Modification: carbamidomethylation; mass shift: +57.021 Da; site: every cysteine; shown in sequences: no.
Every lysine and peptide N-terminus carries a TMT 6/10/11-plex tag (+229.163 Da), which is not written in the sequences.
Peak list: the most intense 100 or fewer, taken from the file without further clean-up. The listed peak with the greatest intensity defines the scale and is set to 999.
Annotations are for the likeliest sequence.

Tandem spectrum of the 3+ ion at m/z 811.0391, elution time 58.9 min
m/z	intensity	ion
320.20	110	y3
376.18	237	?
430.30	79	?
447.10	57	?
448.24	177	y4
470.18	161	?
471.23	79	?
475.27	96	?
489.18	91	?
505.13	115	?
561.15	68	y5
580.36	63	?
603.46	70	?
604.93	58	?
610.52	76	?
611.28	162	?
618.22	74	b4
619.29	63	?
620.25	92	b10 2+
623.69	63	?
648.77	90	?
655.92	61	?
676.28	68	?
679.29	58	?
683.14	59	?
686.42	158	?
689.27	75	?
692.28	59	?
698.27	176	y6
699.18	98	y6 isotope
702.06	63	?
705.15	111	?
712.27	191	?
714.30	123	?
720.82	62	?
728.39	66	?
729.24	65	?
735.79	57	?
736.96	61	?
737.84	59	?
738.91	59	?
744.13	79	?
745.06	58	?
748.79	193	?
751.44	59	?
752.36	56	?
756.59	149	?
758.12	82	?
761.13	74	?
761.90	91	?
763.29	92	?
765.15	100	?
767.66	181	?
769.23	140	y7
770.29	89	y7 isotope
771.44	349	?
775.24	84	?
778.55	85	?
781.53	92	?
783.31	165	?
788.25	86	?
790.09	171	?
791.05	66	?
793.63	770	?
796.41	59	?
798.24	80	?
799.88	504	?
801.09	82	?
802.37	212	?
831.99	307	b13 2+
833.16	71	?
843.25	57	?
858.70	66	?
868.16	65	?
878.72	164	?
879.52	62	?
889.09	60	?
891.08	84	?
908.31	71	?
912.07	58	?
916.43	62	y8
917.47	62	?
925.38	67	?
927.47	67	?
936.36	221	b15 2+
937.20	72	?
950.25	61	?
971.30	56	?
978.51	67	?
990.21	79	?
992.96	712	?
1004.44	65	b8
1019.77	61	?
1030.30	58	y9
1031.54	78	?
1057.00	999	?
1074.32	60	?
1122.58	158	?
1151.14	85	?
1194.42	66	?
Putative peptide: ETASGDVDSFYNFADIQMGI and a sodium ion in place of a proton (+21.982 Da), position not fixed by the fragments
Chance of being right: 0.40
Competing matches: something else, 0.60

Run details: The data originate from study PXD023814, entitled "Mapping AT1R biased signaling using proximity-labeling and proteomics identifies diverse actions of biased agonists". Sampled organism(s): Homo sapiens. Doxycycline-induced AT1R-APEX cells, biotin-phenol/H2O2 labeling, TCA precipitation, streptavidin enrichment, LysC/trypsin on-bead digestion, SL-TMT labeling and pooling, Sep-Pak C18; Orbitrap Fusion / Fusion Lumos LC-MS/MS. Sample conditions: material: cells (streptavidin-enriched proximity-labeled proteins); genotype: doxycycline-inducible AT1R-APEX overexpression; extract: biotin-streptavidin enrichment; method: TMT multiplexed labeling, Orbitrap. Digestion protease: trypsin. Method used for fragmentation: CID. Fragment m/z values are accurate only to about 0.5.